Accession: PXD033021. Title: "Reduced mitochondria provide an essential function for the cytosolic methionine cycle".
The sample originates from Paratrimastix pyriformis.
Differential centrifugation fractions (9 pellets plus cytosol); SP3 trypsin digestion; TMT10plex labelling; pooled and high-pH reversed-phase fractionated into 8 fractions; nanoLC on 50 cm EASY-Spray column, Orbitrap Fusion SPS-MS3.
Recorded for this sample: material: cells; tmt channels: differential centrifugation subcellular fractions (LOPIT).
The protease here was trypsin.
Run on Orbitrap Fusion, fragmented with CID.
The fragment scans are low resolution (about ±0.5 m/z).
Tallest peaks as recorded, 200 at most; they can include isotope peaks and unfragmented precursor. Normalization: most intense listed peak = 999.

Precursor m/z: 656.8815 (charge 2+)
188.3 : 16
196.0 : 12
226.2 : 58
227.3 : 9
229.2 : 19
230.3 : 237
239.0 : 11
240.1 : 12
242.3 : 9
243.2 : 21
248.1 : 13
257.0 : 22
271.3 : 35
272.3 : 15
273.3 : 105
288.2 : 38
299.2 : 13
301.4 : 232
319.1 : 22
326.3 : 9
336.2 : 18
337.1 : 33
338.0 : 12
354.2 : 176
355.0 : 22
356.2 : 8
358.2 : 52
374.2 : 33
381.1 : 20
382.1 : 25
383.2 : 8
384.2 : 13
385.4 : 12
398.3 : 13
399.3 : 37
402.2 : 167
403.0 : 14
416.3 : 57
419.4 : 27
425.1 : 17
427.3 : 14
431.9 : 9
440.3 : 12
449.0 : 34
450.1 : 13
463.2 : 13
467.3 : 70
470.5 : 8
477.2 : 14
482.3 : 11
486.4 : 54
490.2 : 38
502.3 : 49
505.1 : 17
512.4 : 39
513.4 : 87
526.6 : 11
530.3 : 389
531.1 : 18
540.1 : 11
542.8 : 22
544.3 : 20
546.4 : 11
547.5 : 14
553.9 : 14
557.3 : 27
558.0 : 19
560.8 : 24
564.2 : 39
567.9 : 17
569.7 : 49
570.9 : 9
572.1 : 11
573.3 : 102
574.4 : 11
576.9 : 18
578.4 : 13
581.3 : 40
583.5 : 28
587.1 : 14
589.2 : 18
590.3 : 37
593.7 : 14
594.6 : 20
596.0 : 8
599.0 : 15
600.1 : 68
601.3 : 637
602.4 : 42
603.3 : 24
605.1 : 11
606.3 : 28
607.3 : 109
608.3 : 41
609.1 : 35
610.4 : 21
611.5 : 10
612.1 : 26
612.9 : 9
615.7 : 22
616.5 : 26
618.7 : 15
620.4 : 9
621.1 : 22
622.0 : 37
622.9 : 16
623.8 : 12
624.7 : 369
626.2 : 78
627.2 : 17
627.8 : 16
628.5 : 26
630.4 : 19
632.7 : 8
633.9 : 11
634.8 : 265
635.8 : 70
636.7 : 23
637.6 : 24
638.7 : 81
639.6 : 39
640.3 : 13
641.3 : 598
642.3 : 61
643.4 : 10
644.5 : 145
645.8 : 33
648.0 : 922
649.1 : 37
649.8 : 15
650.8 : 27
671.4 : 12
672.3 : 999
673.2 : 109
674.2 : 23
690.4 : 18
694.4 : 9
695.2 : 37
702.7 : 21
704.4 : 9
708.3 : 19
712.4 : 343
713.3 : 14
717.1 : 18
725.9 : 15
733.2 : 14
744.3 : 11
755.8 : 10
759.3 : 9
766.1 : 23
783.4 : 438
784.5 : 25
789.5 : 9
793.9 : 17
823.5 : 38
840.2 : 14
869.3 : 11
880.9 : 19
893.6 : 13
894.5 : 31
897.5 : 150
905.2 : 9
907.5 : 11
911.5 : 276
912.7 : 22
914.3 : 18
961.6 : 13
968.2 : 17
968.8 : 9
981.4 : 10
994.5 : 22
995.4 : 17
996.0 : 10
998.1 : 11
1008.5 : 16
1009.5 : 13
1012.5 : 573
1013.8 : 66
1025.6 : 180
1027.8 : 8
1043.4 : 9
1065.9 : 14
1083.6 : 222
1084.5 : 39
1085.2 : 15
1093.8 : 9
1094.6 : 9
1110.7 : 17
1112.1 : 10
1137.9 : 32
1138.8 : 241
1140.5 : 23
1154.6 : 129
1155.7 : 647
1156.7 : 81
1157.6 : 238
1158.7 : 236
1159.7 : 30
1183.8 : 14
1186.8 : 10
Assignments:
a1	273.3
y2	288.2
b1	301.4
a2	374.2
y3-NH3	399.3
b2	402.2
b2 13C	403.0
y3	416.3
a3	502.3
b3-H2O	512.4
b3-NH3	513.4
b3	530.3
b3 13C	531.1
a4	573.3
b4	601.3
b4 13C	602.4
y5	641.3
y5 13C	642.3
precursor-H2O^2	648.0
b5	672.3
b5 13C	673.2
y6	712.4
y6 13C	713.3
y7	783.4
y7 13C	784.5
y8-NH3	894.5
b7	897.5
y8	911.5
y8 13C	912.7
y9-H2O	994.5
y9-H2O 13C	995.4
y9	1012.5
b8	1025.6
b9	1138.8
Proposed peptide: (tmt)-ATQAAPQQLR
Assignment confidence: 99%
Calculated monoisotopic mass: 1311.7462 Da
Precursor mass error: +1.7 ppm
Bond coverage: 8 of 9
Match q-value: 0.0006
Source protein: Uncharacterized protein (PAPYR_1854, A0ABQ8UT70)
Organism: Paratrimastix pyriformis